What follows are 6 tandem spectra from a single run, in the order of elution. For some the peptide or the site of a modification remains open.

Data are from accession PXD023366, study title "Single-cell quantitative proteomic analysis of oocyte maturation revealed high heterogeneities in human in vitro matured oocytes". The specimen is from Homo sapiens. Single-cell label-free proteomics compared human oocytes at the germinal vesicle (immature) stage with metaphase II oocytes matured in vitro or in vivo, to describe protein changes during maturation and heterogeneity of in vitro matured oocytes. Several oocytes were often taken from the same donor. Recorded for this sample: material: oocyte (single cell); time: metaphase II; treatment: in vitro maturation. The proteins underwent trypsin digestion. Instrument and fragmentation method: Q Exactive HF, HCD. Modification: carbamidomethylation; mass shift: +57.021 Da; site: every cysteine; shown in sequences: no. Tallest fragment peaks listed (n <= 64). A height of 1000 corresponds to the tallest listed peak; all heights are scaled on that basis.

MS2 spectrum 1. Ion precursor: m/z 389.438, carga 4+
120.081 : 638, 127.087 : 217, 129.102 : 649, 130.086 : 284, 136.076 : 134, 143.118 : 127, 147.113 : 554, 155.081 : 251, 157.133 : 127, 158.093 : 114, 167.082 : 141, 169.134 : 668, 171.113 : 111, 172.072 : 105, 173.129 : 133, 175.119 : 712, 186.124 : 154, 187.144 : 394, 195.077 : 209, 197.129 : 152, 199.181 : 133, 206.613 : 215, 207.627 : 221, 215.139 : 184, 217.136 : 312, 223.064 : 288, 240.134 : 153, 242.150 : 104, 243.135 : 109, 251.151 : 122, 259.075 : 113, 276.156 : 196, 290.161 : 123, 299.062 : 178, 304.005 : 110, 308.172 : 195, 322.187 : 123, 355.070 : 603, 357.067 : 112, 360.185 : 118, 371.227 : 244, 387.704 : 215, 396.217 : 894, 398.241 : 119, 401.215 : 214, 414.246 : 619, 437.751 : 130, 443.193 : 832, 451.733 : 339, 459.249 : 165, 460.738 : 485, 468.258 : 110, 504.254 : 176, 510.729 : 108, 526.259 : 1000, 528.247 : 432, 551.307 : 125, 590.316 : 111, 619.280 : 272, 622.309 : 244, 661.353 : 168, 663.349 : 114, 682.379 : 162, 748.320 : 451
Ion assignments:
y_1-NH3: 158.093
y_1: 175.119
a_2: 186.124
y_3: 401.215
y_7(2+): 443.193
y_9(2+): 528.247
y_6: 748.320
Proposed sequence: NVGMPVAHMESPER via the M+1 peak (fair, 65%)

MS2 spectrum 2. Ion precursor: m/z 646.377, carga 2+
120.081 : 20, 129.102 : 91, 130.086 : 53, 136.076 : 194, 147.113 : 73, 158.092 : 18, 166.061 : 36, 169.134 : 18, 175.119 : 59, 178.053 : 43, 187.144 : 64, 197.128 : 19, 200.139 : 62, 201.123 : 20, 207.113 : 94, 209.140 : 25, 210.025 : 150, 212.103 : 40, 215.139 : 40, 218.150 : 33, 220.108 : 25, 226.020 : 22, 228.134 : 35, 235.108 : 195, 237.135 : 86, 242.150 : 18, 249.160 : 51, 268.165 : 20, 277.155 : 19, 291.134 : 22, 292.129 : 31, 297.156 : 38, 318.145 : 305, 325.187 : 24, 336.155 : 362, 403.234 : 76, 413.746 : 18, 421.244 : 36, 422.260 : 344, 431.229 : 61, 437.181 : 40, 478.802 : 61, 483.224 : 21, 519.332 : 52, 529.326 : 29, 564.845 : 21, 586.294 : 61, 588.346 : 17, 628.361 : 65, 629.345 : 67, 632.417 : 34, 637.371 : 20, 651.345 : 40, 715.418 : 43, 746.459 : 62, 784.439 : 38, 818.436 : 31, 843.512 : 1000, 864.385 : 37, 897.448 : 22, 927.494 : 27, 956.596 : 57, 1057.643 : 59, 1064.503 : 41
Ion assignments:
y_1-H2O: 129.102
y_1-NH3: 130.086
imm. Y: 136.076
y_1: 147.113
TL-CO internal: 187.144
TL-H2O internal: 197.128
y_2-H2O: 200.139
y_2-NH3: 201.123
a_2: 207.113
PN internal: 212.103
TL internal: 215.139
y_2: 218.150
NI internal: 228.134
b_2: 235.108
b_3-H2O: 318.145
LPN internal: 325.187
b_3: 336.155
y_7-NH3(2+): 413.746
y_7(2+): 422.260
b_4-H2O: 431.229
y_8(2+): 478.802
y_4: 519.332
y_9(2+): 529.326
y_10(2+): 564.845
y_5: 632.417
parent-H2O(2+): 637.371
y_6: 746.459
y_7: 843.512
y_8: 956.596
y_9: 1057.643
Proposed sequence: YATLPNIMK[Trimethyl]AK (good, 90%)

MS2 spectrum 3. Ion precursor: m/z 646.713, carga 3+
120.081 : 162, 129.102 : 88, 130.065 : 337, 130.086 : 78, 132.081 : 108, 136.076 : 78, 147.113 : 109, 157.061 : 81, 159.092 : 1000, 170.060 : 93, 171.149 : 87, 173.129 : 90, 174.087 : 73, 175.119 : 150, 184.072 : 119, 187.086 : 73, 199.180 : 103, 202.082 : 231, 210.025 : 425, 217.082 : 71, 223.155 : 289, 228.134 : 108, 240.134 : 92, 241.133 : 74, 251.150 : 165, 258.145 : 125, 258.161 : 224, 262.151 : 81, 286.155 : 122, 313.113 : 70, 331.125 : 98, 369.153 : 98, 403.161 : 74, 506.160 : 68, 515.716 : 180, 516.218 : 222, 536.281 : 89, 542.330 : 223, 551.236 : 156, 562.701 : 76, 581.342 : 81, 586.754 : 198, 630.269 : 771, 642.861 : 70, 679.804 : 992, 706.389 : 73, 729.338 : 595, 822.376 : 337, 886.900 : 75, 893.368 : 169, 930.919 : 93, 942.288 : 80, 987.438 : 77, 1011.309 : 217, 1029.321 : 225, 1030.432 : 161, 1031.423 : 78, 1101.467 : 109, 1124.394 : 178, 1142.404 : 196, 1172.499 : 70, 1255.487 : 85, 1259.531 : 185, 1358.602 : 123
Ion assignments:
y_1-H2O: 129.102
y_1-NH3: 130.086
y_1: 147.113
a_2: 223.155
b_2: 251.150
y_2-NH3: 258.145
b_10(2+): 536.281
y_5: 542.330
b_7: 706.389
Proposed sequence: HIAAAIEVHEVLLPGLQK (fair, 65%)

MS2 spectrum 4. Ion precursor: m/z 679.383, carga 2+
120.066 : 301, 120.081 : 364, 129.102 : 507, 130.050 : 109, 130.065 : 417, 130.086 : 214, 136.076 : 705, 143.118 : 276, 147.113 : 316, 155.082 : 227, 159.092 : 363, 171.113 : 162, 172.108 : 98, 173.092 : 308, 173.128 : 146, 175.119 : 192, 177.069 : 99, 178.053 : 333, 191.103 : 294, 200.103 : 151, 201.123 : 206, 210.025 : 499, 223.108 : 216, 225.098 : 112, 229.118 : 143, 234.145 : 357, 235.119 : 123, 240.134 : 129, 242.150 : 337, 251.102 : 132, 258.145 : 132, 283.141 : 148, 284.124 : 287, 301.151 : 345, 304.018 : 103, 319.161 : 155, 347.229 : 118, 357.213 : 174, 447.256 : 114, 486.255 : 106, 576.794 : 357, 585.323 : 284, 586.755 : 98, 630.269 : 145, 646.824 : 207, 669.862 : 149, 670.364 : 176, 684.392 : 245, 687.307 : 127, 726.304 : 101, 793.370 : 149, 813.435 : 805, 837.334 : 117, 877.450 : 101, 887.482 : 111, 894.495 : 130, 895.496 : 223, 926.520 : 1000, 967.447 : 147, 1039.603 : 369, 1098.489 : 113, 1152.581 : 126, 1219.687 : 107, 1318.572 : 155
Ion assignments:
y_1: 120.066
y_2-H2O: 173.092
y_2: 191.103
b_2-H2O: 240.134
b_2: 258.145
y_3-H2O: 301.151
y_3: 319.161
b_3: 357.213
b_4: 486.255
b_5: 585.323
b_6: 684.392
b_7: 813.435
b_8: 926.520
b_9: 1039.603
Proposed sequence: KEVEVVEIIQAT (firm, 99%)

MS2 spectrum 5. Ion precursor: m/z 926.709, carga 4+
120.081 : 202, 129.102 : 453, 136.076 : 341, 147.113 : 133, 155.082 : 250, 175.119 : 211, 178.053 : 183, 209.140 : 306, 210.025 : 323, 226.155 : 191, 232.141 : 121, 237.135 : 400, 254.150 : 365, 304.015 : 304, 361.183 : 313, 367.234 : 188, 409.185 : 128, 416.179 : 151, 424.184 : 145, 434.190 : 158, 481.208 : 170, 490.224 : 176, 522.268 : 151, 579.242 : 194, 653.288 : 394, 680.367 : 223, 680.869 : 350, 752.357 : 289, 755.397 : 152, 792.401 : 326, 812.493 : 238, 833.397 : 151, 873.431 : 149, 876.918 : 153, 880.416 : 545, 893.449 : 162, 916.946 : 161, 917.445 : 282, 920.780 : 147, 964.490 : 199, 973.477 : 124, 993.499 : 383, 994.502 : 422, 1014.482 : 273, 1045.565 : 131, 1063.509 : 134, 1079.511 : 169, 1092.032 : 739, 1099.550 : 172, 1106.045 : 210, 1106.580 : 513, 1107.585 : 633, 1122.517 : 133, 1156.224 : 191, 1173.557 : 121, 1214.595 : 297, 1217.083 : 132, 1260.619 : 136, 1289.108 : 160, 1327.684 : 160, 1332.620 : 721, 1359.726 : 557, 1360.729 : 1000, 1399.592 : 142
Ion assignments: no ion series assigned
Proposed sequence: unidentified

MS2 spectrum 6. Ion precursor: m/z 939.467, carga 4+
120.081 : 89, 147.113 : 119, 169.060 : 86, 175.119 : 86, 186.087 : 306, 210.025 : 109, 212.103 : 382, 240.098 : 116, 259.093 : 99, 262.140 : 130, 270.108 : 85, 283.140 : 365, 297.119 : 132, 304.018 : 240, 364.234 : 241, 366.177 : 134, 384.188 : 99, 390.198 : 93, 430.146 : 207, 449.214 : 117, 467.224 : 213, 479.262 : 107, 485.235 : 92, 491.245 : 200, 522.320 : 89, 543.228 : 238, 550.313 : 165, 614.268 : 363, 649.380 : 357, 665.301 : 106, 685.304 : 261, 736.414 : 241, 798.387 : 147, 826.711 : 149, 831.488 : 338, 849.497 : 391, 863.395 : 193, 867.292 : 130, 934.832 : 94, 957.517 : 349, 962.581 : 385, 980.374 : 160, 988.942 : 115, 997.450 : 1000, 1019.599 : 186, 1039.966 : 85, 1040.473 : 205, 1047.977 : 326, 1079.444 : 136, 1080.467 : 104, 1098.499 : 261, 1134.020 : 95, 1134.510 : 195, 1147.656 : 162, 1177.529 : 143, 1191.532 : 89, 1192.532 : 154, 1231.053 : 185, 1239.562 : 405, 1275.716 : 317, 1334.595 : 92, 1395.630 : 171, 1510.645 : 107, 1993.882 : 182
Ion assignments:
imm. F: 120.081
y_1: 147.113
GQ internal: 186.087
PN internal: 212.103
y_2: 262.140
PGD internal: 270.108
PNA internal: 283.140
b_3: 364.234
PNAT internal: 384.188
y_3: 390.198
PNATT internal: 485.235
y_4: 491.245
a_4: 522.320
b_4: 550.313
b_5: 649.380
y_17(3+): 665.301
b_6: 736.414
y_22(3+): 826.711
b_7-H2O: 831.488
b_7: 849.497
b_18(2+): 957.517
b_8: 962.581
y_17-NH3(2+): 988.942
y_17(2+): 997.450
b_9: 1019.599
y_8: 1040.473
y_18(2+): 1047.977
y_19(2+): 1098.499
y_20(2+): 1134.020
b_10: 1147.656
y_9: 1177.529
y_22-NH3(2+): 1231.053
y_22(2+): 1239.562
b_11: 1275.716
y_11: 1395.630
y_17: 1993.882
Proposed sequence: LLHWVSLLGQQPNATTPGDTLDAFHCLFETQDK via the M+2 peak (firm, 98%)